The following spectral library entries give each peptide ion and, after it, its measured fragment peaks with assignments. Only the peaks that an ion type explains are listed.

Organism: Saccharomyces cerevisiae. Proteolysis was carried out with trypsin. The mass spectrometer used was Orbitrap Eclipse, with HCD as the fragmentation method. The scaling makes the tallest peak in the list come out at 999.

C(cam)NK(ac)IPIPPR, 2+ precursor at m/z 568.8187
```text
126.091 = 403 <immonium K(ac)-NH3>;
133.043 = 52 <a1>;
143.118 = 53 <immonium K(ac)>;
175.119 = 148 <y1>;
183.149 = 32 <int IP-CO>;
211.145 = 26 <int IP>;
256.203 = 39 <int K(ac)I-CO>;
275.082 = 52 <b2>;
284.198 = 49 <int K(ac)I>;
285.157 = 32 <int NK(ac)>;
352.198 = 59 <y3-NH3>;
369.225 = 361 <y3>;
428.160 = 84 <b3-NH3>;
445.187 = 547 <b3>;
530.278 = 32 <a4>;
541.245 = 41 <b4-NH3>;
558.272 = 65 <b4>;
579.363 = 999 <y5>;
655.325 = 27 <b5>;
692.447 = 184 <y6>;
862.552 = 99 <y7>
```
ID confidence: confident

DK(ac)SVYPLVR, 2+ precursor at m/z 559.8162
```text
126.092 = 517 <immonium K(ac)-NH3>;
136.076 = 48 <immonium Y>;
175.120 = 97 <y1>;
258.146 = 19 <a2>;
268.130 = 34 <b2-H2O>;
269.114 = 49 <b2-NH3>;
274.189 = 16 <y2>;
286.141 = 280 <b2>;
310.214 = 12 <int PLV>;
355.162 = 142 <b3-H2O>;
373.173 = 151 <b3>;
387.273 = 13 <y3>;
454.231 = 62 <b4-H2O>;
467.299 = 51 <y4-NH3>;
484.326 = 314 <y4>;
630.365 = 23 <y5-NH3>;
647.389 = 409 <y5>;
746.458 = 271 <y6>;
815.479 = 38 <y7-H2O>;
833.489 = 999 <y7>
```
ID confidence: confident

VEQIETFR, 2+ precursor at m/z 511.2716
```text
101.071 = 118 <immonium Q>;
102.055 = 65 <immonium E>;
120.081 = 43 <immonium F>;
158.093 = 43 <y1-NH3>;
175.120 = 311 <y1>;
201.124 = 602 <a2>;
229.119 = 321 <b2>;
305.162 = 55 <y2-NH3>;
322.189 = 116 <y2>;
357.178 = 169 <b3>;
388.210 = 341 <y6-H2O++>;
406.210 = 44 <y3-NH3>;
423.237 = 328 <y3>;
534.269 = 112 <y4-H2O>;
552.280 = 691 <y4>;
665.364 = 733 <y5>;
775.412 = 139 <y6-H2O>;
776.399 = 213 <y6-NH3>;
793.422 = 999 <y6>;
904.454 = 93 <y7-H2O>;
922.465 = 346 <y7>
```
ID confidence: confident